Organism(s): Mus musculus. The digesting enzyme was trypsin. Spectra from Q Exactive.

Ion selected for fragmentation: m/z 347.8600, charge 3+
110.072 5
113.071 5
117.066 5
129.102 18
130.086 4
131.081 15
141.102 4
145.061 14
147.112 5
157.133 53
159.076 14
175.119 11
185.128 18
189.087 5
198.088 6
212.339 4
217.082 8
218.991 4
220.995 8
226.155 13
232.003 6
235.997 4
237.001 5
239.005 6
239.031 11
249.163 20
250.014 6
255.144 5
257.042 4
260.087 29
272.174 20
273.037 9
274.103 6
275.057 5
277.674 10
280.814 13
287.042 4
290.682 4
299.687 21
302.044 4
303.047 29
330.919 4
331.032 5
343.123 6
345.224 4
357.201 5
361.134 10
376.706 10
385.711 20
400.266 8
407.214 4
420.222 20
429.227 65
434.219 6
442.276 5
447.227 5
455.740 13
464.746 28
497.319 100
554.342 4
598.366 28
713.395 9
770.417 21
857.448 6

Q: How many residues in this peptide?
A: 10 residues long.

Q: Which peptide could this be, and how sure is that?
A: LASGDTPKPR (0.99)

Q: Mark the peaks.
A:
497.319  y4
429.227  y8 2+
157.133  a2
260.087  int(SGD)
464.746  y9 2+
598.366  y5
299.687  y5 2+
272.174  y2
249.163  y4 2+
420.222  y8-H2O 2+
185.128  b2
131.081  int(AS-CO)
145.061  int(SG)
159.076  int(AS)
226.155  int(PK)
455.740  y9-H2O 2+
175.119  y1
361.134  int(SGDT)
713.395  y6
400.266  y3
217.082  int(DT)
857.448  y8
274.103  int(GDT)
189.087  int(DT-CO)
357.201  y6 2+
117.066  int(SG-CO)
255.144  y2-NH3
290.682  y5-H2O 2+

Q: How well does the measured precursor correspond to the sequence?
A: Calculation gives m/z 347.8611, hence an error of -3.1 ppm.

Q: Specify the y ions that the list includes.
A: y1, y2, y3, y4, y5, y6, y8 and y9.

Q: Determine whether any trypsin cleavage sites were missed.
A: Zero missed sites.

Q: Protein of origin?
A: Cingulin-like protein 1 (Cgnl1, Q6AW69), residues 21 to 30.